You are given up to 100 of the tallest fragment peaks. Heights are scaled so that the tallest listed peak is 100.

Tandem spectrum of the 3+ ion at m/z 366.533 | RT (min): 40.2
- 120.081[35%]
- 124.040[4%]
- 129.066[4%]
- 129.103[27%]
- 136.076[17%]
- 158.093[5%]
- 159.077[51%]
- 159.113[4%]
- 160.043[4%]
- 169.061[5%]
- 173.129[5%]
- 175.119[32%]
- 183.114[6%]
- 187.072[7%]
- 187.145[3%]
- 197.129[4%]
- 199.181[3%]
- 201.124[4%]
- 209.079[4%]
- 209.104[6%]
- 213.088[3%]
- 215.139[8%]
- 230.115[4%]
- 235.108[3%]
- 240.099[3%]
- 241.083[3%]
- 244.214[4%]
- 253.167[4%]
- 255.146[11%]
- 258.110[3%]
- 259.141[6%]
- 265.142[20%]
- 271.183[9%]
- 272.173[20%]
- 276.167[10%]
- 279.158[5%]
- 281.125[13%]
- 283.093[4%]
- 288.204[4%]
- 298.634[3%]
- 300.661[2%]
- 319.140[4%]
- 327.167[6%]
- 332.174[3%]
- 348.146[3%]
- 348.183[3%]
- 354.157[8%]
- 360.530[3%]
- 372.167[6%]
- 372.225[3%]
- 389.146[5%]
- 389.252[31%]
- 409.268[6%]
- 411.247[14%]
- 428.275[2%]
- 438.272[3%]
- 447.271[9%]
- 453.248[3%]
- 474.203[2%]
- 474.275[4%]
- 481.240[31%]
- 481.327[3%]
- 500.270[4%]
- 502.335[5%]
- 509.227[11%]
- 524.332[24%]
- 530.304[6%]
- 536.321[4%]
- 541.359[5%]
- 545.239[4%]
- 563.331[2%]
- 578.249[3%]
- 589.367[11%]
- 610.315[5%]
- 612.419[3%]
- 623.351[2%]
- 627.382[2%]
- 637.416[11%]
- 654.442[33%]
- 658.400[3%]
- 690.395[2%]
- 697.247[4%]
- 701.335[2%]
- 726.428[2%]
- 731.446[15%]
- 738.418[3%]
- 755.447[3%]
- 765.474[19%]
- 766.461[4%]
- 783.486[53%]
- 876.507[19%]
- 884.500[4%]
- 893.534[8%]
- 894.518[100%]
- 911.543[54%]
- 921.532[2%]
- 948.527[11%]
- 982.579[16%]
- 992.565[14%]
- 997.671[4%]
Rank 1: HAYHSILTR 0.99
Modified residues: none | Theoretical neutral mass: 1096.5778 Da | Share of listed intensity explained: 16% | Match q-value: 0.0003 | Protein's organism: Homo sapiens | Neutral mass: 1096.577 Da | Residues whose order the peaks leave open: H1-A2
Fragment assignments:
  175.119 y1
  276.167 y2
  389.252 y3
  502.335 y4
  589.367 y5
  726.428 y6
  209.104 b2
  372.167 b3
  509.227 b4
  298.634 b5^2
  158.093 y1-17
  259.141 y2-17
  372.225 y3-17
  354.157 b3-18
  578.249 b5-18
  360.530 p-18^3
  136.076 Y immonium
Further peaks fit a co-eluting peptide: DAQEIIRPR [z=3] - b2 187.072, y2 272.173, y3 428.275, y4 541.359, y5 654.442, y6 783.486, y7 911.543, y8 982.579

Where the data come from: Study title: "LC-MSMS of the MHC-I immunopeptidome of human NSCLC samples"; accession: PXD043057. Organism(s): Homo sapiens. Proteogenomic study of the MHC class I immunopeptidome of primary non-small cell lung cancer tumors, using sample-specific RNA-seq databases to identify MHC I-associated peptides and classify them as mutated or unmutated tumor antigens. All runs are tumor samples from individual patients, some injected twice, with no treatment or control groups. Experimental condition: material: lung tumor tissue; clinical group: non-small cell lung carcinoma; extract: MHC class I immunoprecipitation (W6/32), eluted peptides. The samples were not digested with a protease. Acquisition instrument: orbitrap.